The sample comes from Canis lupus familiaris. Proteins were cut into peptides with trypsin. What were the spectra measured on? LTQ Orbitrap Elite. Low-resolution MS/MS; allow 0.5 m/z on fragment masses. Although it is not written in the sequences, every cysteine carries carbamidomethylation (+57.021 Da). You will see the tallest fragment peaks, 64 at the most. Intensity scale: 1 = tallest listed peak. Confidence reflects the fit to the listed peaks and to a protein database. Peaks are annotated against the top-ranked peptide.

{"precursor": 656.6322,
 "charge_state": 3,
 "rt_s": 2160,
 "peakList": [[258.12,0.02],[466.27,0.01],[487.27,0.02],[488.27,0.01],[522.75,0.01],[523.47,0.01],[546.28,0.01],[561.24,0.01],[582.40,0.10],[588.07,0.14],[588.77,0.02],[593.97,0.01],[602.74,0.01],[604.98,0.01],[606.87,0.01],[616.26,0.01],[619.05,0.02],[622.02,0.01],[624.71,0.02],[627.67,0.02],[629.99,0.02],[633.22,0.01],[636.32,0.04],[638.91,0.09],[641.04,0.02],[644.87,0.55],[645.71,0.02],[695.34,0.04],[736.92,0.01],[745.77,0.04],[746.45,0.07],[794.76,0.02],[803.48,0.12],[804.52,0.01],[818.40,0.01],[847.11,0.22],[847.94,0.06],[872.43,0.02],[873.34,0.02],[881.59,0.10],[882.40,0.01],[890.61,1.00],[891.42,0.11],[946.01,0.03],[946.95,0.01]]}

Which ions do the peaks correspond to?
mz,ion
695.34,y12(2+)
745.77,y13(2+)
803.48,y14(2+)
847.11,y15(2+)
881.59,y16-H2O(2+)
890.61,y16(2+)

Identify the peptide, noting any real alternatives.
STSSDTSEELNSQDSPRK [99%]

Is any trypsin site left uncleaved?
The number of missed sites is 1: after R17.

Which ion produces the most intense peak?
m/z 890.61 represents y16(2+), namely the last 16 residues (SSDTSEELNSQDSPRK), charge 2+.

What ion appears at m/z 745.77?
Identity of m/z 745.77: y13(2+) - the last 13 residues (TSEELNSQDSPRK), charge 2+.